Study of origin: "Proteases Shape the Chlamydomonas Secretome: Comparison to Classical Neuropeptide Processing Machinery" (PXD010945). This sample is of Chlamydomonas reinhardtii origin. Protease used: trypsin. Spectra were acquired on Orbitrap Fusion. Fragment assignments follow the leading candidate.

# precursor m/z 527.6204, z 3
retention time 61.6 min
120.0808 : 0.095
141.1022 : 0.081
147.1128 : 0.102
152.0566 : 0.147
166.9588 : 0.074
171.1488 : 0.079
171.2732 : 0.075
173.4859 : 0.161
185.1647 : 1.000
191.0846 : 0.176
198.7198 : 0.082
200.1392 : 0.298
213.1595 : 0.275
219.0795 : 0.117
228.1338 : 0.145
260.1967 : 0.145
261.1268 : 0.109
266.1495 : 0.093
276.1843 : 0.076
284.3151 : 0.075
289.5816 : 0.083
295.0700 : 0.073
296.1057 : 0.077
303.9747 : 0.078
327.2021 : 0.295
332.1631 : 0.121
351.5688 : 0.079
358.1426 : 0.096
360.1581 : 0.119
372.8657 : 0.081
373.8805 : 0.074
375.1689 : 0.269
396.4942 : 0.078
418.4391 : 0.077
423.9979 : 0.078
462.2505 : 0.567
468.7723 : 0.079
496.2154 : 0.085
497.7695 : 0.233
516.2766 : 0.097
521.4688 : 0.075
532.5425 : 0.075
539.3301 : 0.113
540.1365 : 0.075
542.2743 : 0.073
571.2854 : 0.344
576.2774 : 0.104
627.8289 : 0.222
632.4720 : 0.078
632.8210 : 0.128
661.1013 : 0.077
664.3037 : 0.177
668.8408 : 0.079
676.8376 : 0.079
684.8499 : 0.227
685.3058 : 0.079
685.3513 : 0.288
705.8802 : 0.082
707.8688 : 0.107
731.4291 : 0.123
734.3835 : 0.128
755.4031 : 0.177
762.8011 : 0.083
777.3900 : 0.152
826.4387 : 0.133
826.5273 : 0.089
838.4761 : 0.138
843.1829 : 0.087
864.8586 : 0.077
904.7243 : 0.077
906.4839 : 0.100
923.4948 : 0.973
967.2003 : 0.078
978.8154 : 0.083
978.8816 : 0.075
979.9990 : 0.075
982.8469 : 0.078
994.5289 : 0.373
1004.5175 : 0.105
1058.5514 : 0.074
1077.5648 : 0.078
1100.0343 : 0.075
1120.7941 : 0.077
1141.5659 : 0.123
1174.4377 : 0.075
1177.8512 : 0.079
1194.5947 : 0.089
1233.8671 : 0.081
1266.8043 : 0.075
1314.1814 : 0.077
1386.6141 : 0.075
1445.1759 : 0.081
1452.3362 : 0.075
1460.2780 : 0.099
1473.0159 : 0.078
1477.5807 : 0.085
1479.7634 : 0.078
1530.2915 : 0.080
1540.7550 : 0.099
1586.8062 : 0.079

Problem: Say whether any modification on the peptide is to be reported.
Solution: Yes. Mods: oxidation on M5.

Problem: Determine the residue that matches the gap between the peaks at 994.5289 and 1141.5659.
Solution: Difference 147.0370, in line with methionine (M) with oxidation (residue mass 147.0354).

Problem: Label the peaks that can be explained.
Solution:
147.11	y1
260.20	y2
539.33	y5
923.49	y9
462.25	y9++
994.53	y10
497.77	y10++
1141.57	y11
571.29	y11++
627.83	y12++
684.85	y13++
734.38	y14++
213.16	b2
327.20	b3
1077.56	y11-CH4SO
185.16	a2
191.08	int(M(+15.99)A-CO)
200.14	int(NL-CO)
219.08	int(M(+15.99)A)
228.13	int(NL)
261.13	int(LM(+15.99))
332.16	int(LM(+15.99)A)
375.17	int(NLM(+15.99))
685.35	y13++ isotope

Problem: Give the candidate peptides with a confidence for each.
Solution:
  LVNLM(+15.99)APASEHAALK [firm, 99%]

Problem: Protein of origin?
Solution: sulfate adenylyltransferase (CHLRE_03g203850v5, A0A2K3DZ59), residues 87 to 101 (other genes whose proteins hold it: 1).

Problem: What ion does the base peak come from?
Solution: m/z 185.1647 corresponds to a2, i.e. the first 2 residues (LV), charge 1+, minus CO.

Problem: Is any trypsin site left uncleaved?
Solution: None.